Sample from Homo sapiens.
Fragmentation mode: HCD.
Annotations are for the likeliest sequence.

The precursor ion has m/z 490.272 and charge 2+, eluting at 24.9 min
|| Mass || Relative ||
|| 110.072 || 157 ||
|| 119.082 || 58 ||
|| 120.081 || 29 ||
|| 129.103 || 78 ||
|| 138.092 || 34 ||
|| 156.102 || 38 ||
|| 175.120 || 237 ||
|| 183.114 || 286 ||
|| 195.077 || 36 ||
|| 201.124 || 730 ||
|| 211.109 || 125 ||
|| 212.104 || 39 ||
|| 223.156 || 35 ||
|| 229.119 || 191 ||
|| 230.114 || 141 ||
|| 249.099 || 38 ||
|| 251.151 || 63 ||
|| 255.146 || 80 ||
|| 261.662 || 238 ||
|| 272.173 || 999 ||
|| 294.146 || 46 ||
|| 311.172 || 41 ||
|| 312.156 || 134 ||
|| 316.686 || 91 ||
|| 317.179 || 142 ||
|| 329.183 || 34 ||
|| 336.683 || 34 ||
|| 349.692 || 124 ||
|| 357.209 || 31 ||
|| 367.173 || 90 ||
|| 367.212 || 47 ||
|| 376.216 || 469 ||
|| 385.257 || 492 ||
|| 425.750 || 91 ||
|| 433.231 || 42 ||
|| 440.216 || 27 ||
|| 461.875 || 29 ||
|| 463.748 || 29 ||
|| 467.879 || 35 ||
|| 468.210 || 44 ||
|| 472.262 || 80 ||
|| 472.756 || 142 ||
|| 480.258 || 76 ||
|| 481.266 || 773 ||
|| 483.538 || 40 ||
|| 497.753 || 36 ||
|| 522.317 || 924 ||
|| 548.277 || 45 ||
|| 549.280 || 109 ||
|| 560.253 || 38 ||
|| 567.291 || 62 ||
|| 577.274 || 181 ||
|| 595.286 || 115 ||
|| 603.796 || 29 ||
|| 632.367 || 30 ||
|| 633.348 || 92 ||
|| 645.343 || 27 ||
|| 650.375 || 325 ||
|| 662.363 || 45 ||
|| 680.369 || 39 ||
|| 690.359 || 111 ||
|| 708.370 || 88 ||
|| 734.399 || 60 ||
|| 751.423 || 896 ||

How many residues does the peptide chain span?
The peptide is 8 residues long.

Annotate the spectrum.
175.120 [y1] | 272.173 [y2] | 385.257 [y3] | 522.317 [y4] | 261.662 [y4++] | 650.375 [y5] | 751.423 [y6] | 376.216 [y6++] | 425.750 [y7++] | 229.119 [b2] | 595.286 [b5] | 708.370 [b6] | 255.146 [y2-NH3] | 633.348 [y5-NH3] | 317.179 [y5-NH3++] | 734.399 [y6-NH3] | 367.212 [y6-H2O++] | 211.109 [b2-H2O] | 312.156 [b3-H2O] | 440.216 [b4-H2O] | 577.274 [b5-H2O] | 690.359 [b6-H2O] | 201.124 [a2] | 567.291 [a5] | 481.266 [p-H2O++] | 212.104 [int. TQ-H2O] | 223.156 [int. HL-CO] | 230.114 [int. TQ] | 251.151 [int. HL] | 311.172 [int. VTQ-H2O] | 329.183 [int. VTQ] | 367.173 [int. TQH] | 480.258 [int. TQHL] | 110.072 [imm H]

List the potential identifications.
EVTQHLPR - 0.99